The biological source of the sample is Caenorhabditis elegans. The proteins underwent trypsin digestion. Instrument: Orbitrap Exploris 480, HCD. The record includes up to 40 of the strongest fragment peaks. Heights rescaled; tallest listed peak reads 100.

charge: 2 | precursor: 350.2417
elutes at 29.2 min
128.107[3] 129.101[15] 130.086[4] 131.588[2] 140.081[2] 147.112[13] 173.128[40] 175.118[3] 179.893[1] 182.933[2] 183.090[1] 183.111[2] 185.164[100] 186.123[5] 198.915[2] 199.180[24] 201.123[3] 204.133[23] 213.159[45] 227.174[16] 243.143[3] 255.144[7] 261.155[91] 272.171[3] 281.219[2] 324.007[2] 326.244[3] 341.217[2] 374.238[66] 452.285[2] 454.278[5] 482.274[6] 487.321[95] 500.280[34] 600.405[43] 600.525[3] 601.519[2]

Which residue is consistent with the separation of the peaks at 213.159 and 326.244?
The gap comes to 113.085. The residue that fits is leucine or isoleucine (L/I), residue mass 113.084.

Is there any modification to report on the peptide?
No modification to report.

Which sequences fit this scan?
VLIIGGK
Confidence: confident, 99%

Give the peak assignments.
147.112  y1
204.133  y2
261.155  y3
374.238  y4
487.321  y5
600.405  y6
213.159  b2
326.244  b3
129.101  y1-H2O
130.086  y1-NH3
186.123  y2-H2O
243.143  y3-H2O
185.164  a2
199.180  internal LI-CO
227.174  internal LI
341.217  internal IIGG

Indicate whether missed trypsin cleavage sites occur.
No missed sites.

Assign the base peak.
The peak at m/z 185.164 is a2: the first 2 residues (VL), charge 1+, minus CO.

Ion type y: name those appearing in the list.
y1, y2, y3, y4, y5 and y6.